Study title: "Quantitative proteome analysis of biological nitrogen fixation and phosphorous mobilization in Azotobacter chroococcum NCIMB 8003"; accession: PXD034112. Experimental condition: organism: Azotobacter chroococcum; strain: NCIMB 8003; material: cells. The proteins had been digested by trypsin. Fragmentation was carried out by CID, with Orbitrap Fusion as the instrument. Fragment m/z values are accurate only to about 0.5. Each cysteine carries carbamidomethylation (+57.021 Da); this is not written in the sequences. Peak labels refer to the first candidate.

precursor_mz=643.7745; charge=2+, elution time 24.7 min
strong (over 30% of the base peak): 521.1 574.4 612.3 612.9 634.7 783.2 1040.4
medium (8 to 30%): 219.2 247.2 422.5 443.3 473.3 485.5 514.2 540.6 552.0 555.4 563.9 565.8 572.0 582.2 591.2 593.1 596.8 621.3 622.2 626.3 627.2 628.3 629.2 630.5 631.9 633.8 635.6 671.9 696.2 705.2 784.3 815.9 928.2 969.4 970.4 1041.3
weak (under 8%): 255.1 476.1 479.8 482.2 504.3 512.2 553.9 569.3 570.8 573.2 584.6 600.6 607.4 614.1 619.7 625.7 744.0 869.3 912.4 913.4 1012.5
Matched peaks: 582.2: y4; 696.2: y5; 783.2: y6; 912.4: y7; 969.4: y8; 1040.4: y9; 521.1: y9^2; 247.2: b2; 504.3: b5; 591.2: b6; 705.2: b7; 219.2: a2; 634.7: prec-18^2; 784.3: y6 M+1; 1041.3: y9 M+1
Top candidate: FVAGESNCCSR
Conf.: almost certain
Modified residues: only the fixed ones
Elemental formula: C50H79N17O19S2
Calculated monoisotopic mass: 1285.5180 Da
Explained intensity: 36%
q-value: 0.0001
Precursor neutral mass: 1285.534 Da
Order not shown by the fragments: F1-V2, C8-R11